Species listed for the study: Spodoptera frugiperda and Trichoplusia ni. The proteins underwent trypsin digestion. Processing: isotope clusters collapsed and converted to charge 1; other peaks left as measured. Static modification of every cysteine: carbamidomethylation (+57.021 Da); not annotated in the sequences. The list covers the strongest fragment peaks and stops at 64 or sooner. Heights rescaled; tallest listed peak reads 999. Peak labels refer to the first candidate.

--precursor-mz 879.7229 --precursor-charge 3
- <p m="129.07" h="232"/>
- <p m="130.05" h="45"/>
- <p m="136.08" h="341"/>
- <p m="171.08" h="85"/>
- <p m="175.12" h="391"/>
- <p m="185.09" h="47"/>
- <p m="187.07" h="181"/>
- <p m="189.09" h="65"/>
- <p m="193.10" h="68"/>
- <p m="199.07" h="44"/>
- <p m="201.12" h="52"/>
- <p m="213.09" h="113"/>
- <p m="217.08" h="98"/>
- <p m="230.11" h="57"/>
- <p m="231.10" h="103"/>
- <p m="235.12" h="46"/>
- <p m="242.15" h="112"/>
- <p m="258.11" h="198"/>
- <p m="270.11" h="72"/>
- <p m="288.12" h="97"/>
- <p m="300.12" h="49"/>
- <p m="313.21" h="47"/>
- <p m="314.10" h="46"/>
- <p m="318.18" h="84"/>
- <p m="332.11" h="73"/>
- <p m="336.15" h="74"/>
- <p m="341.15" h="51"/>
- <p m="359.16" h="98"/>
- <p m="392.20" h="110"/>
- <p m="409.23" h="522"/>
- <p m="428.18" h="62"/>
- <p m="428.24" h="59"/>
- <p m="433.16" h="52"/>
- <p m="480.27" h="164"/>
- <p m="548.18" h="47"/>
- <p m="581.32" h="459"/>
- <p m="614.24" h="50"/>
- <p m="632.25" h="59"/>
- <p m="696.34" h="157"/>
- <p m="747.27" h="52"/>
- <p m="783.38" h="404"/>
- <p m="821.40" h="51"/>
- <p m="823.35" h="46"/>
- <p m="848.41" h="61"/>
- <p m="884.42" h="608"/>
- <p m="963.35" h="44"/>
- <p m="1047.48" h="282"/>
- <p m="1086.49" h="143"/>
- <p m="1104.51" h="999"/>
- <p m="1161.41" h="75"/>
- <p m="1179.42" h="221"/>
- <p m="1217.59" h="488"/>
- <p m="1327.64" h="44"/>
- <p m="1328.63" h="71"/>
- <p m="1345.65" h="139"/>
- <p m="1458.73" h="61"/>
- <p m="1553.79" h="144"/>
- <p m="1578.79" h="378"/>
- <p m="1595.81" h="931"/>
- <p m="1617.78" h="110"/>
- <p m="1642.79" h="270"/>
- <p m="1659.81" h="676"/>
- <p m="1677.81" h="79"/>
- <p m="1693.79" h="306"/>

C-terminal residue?
It is arginine (R).

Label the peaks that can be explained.
175.12,y_1 +R
409.23,y_3 +PH
480.27,y_4 +A
581.32,y_5 +T
696.34,y_6 +D
783.38,y_7 +S
884.42,y_8 +T
1047.48,y_9 +Y
1104.51,y_10 +G
1217.59,y_11 +L
1345.65,y_12 +Q
1458.73,y_13 +L
129.07,b_2 +AG
258.11,b_3 +E
359.16,b_4 +T
632.25,b_7 +SGE
747.27,b_8 +D
963.35,b_10 +TD
1179.42,b_12 +TD
392.20,y_3-NH3
1086.49,y_10-H2O
1327.64,y_12-H2O
1328.63,y_12-NH3
341.15,b_4-H2O
428.18,b_5-H2O
614.24,b_7-H2O
1161.41,b_12-H2O
230.11,a_3
171.08,internal TS-H2O
187.07,internal GE
189.09,internal TS
199.07,internal DT-H2O
213.09,internal ET-H2O
217.08,internal DT
231.10,internal ET
235.12,internal PH
242.15,internal LQ
270.11,internal GET-H2O
288.12,internal GET
314.10,internal DTD-H2O
332.11,internal DTD
433.16,internal DTDT
136.08,Y immonium

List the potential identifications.
AGETSGEDTDTDLQLGYTSDTAPHR
P(correct): 99%
Alternative assignments: none in contention

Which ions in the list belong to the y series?
y1, y3, y4, y5, y6, y7, y8, y9, y10, y11, y12 and y13.

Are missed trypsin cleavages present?
There are none.